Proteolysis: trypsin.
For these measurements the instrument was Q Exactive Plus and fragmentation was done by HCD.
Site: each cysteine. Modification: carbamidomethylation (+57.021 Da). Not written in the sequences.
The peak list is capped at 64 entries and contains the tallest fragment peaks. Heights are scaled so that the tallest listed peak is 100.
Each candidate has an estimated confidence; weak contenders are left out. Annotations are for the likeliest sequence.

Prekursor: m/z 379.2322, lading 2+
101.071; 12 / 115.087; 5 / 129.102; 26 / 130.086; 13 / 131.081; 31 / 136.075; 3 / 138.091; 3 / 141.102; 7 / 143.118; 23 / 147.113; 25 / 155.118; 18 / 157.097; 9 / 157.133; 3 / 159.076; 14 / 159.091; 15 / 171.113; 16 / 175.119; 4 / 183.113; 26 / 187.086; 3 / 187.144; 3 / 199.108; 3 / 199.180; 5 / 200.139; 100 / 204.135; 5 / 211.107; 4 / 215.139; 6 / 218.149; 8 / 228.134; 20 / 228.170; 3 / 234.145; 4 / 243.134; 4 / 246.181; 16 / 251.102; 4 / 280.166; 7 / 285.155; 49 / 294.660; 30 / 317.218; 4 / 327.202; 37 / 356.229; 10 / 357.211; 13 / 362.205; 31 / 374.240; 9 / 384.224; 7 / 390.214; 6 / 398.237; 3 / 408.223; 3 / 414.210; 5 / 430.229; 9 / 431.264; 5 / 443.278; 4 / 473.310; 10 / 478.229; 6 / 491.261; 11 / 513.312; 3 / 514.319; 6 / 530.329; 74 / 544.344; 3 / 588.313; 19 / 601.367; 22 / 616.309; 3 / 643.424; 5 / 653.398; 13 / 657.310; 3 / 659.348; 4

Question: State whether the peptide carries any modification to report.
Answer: Modifications to report: none.

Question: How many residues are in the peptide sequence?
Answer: Its length is 7 residues.

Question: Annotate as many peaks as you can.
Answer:
147.113  y1
246.181  y2
473.310  y4
530.329  y5
228.134  b2
285.155  b3
398.237  b4
129.102  y1-H2O
130.086  y1-NH3
228.170  y2-H2O
211.107  b2-NH3
200.139  a2
327.202  internal LNV
384.224  internal GLNV

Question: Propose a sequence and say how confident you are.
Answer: NLGLNVK (confidence 0.90) or LGNVQVK (confidence 0.05)